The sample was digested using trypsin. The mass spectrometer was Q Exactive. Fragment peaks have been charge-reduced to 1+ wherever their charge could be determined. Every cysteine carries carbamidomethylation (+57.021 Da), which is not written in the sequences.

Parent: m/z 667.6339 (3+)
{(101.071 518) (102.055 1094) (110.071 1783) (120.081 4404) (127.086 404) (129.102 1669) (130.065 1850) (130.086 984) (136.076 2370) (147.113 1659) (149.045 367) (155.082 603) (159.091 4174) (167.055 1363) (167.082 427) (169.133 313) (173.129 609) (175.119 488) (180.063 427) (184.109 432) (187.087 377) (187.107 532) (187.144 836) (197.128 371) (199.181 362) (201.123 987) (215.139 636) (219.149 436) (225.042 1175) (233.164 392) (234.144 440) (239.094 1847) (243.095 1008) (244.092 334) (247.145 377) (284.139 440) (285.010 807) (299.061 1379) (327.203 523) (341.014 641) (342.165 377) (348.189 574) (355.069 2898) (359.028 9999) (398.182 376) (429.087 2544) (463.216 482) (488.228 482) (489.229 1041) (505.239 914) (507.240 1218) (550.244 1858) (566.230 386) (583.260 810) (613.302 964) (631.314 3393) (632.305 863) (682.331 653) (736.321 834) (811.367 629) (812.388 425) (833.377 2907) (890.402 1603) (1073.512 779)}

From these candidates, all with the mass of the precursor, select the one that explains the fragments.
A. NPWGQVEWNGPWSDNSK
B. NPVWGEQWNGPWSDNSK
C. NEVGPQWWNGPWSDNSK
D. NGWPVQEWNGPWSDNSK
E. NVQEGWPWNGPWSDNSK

Option A. The b and y ion matches total 12 for A, 9 for B, 10 for C, 10 for D and 9 for E.

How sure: very high, 99%
Peaks accounted for: 101.07 is Q immonium | 102.06 is E immonium | 129.10 is y1-H2O+ | 130.09 is y1-NH3+ | 147.11 is y1+ | 159.09 is W immonium | 184.11 is a2+ | 234.14 is y2+ | 348.19 is y3+ | 398.18 is b3+ | 463.22 is y4+ | 550.24 is y5+ | 566.23 is b5-NH3+ | 583.26 is b5+ | 682.33 is b6+ | 736.32 is y6+ | 811.37 is b7+ | 833.38 is y7+ | 890.40 is y8+